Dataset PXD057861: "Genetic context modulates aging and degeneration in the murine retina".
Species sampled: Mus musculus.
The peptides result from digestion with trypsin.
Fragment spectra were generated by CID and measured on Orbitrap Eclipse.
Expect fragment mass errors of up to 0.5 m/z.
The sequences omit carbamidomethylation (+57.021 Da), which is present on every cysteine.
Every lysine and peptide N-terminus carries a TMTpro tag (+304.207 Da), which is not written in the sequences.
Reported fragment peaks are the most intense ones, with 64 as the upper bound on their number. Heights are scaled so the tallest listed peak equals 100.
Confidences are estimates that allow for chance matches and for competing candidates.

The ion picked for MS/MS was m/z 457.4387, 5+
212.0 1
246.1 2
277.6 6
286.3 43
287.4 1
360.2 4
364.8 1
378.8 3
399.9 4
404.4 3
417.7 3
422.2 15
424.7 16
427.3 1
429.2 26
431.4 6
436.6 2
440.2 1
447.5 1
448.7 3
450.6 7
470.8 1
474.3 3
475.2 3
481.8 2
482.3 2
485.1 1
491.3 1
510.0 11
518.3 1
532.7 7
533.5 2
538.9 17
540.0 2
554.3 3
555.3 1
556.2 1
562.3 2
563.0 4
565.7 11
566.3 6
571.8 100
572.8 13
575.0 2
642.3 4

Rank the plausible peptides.
1. GAEGHPGERPPHSVPNNAR [confident, 98%]

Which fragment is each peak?
360.2 y3, 474.3 y4, 286.3 y5^2+, 562.3 b3, 538.9 b13^3+, 571.8 b14^3+, 554.3 y5-NH3, 510.0 y14^3+ or b12^3+, 555.3 y5-NH3 isotope

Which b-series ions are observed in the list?
b3, b13 and b14.